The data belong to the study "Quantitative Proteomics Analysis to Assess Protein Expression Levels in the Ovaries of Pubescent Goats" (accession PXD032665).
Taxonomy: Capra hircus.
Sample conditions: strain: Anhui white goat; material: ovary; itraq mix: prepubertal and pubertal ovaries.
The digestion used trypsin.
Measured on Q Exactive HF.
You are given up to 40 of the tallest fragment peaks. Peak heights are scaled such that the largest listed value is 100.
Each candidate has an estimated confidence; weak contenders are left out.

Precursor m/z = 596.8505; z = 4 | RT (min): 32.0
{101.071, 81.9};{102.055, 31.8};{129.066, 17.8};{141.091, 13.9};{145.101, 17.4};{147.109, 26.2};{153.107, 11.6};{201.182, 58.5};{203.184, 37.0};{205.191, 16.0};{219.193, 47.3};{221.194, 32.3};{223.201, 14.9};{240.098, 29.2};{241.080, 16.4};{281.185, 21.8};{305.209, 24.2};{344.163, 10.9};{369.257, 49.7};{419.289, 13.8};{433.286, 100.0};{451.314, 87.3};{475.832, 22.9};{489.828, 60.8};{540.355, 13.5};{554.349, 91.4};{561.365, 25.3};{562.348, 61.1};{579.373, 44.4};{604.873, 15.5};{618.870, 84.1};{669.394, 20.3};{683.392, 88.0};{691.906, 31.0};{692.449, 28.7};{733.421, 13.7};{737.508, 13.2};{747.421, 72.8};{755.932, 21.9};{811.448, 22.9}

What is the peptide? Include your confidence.
  [iTRAQ8plex]-K[iTRAQ8plex]QLEEEQQALQK[iTRAQ8plex] (prob. 0.99)

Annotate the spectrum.
Q immonium = 101.071, E immonium = 102.055, intact tag = 305.209, b1++ = 369.257, b2++ = 433.286, y1 = 451.314, b3++ = 489.828, b4++ = 554.349, y2-H2O = 561.365, y2-NH3 = 562.348, y2 = 579.373, b5++ = 618.870, b6++ = 683.392, b1 = 737.508, b7++ = 747.421, b8++ = 811.448